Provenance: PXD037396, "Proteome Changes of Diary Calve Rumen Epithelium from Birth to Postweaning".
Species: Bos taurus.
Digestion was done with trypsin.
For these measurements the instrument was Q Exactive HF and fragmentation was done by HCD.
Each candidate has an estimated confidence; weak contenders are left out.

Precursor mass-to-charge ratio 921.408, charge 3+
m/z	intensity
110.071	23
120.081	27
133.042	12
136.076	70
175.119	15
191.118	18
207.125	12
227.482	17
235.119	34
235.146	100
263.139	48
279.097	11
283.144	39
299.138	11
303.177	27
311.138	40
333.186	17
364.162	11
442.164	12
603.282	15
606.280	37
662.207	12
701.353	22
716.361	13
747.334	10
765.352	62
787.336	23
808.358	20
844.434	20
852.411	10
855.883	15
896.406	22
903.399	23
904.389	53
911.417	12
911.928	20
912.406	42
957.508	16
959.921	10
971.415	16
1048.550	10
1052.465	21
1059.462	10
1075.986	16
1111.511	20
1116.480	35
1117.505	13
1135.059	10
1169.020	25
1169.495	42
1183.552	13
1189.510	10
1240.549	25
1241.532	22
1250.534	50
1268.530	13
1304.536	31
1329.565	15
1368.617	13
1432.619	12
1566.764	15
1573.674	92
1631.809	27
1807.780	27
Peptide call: VYYDATLEPHPFGETAYSDGTDASR
ID confidence: 0.99
Calculated mass: 2761.2144 Da | Intensity explained: 53% | Cleavages seen: 13 of 24
Fragment ions: 110.071 immonium H; 120.081 immonium F; 136.076 immonium Y; 175.119 y1; 207.125 internal PH-CO; 235.119 internal PH; 235.146 a2; 263.139 b2; 279.097 internal YD; 333.186 y3; 364.162 internal EPH; 442.164 internal YYD; 606.280 y6; 787.336 y15++; 808.358 y8; 855.883 y16++; 896.406 b16++; 904.389 y17++; 959.921 y18-H2O++; 971.415 y9; 1075.986 y20++; 1111.511 y21++; 1169.020 y22++; 1241.532 y23-H2O++; 1250.534 y23++; 1329.565 y13; 1573.674 y15; 1807.780 y17